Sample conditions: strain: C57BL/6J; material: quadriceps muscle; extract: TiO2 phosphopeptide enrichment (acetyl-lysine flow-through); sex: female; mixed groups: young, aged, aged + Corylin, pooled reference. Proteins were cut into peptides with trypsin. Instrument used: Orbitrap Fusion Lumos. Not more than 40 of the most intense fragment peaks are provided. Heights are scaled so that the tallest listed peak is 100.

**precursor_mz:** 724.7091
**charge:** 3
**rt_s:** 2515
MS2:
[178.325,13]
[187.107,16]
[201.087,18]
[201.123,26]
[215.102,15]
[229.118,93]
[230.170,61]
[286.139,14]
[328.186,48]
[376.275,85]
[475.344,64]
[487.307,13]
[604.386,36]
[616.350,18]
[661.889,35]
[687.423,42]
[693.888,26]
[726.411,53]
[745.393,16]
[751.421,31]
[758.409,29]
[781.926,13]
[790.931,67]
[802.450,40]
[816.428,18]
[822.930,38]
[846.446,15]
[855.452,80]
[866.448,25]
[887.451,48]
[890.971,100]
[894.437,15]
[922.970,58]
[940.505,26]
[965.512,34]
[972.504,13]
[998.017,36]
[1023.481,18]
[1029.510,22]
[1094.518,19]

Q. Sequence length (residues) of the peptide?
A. Its length is 14 residues.

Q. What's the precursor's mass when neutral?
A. 2171.105 Da, obtained as 3 × (m/z − 1.00728).

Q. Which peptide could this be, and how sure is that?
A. IDVAEEEK(tmt)YDM(ox)EVK(tmt)
Confidence: 99%
Other candidates: none

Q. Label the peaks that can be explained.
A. DV-28 internal 187.107; AE internal 201.087; a2 201.123; DV internal 215.102; b2 229.118; cleaved tag 230.170; DVA internal 286.139; b3 328.186; y1 376.275; y2 475.344; EK(tmt) internal 487.307; y3 604.386; EEK(tmt) internal 616.350; y7-64^2 661.889; y4-64 687.423; y7^2 693.888; y8-64^2 726.411; EEEK(tmt) internal 745.393; y4 751.421; y8^2 758.409; y9-64^2 790.931; y5-64 802.450; y9^2 822.930; y10-64^2 855.452; y5 866.448; y10^2 887.451; y11-64^2 890.971; y11^2 922.970; y12-64^2 940.505; y6-64 965.512; y12^2 972.504; y6 1029.510

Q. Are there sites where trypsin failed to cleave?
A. The number of missed sites is 1: after K8.

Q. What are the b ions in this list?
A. b2 and b3.